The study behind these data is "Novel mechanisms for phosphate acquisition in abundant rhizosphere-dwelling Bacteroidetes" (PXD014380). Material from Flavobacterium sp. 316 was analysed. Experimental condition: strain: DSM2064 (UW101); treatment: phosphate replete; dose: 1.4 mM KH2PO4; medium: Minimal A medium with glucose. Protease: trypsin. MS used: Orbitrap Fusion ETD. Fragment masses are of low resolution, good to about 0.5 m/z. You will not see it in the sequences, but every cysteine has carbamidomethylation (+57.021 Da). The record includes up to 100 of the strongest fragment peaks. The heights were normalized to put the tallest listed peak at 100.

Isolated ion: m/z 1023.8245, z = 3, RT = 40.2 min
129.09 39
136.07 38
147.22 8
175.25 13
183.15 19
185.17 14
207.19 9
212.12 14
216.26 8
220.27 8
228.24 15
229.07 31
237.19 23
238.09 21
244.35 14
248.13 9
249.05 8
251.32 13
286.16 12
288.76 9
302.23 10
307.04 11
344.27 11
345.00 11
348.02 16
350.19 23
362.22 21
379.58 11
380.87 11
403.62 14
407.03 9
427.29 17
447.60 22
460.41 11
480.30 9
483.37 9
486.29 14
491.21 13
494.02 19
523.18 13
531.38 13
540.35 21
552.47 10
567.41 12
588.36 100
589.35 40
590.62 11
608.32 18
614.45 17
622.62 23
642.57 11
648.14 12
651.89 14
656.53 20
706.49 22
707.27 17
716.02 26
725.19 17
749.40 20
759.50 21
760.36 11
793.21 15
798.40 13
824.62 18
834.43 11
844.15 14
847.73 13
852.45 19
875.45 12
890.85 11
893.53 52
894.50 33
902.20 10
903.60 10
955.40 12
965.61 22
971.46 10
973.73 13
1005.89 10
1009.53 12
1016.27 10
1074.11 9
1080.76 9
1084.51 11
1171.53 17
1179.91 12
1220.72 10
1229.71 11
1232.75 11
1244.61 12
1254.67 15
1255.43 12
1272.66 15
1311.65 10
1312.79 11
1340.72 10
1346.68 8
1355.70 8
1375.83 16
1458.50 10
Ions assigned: [(588.36, "y5+"), (893.53, "y8+"), (589.35, "y5+ iso1"), (129.09, "y1-H2O+"), (136.07, "imm Y"), (894.50, "y8+ iso1"), (229.07, "b2+"), (716.02, "y13++"), (965.61, "b9+"), (540.35, "b10++"), (362.22, "y3+"), (852.45, "b8+"), (1171.53, "y10+"), (614.45, "b6+"), (1272.66, "y11+"), (251.32, "b5++"), (491.21, "y4+"), (875.45, "y8-H2O+"), (286.16, "b3+"), (1232.75, "b22-H2O++"), (344.27, "y3-H2O+"), (483.37, "b9++ or b5-H2O+"), (248.13, "y2+"), (1355.70, "y12-H2O+"), (147.22, "y1+")]
Sequence: IDGSKLTHLNYSFYGTTYDPAHPENTK
ID confidence: confident, 99%
Could also be: none
Modified residues: none
Elemental formula: C138H201N35O45
Precursor mass error: +0.0 ppm
Bonds covered: 16 of 26
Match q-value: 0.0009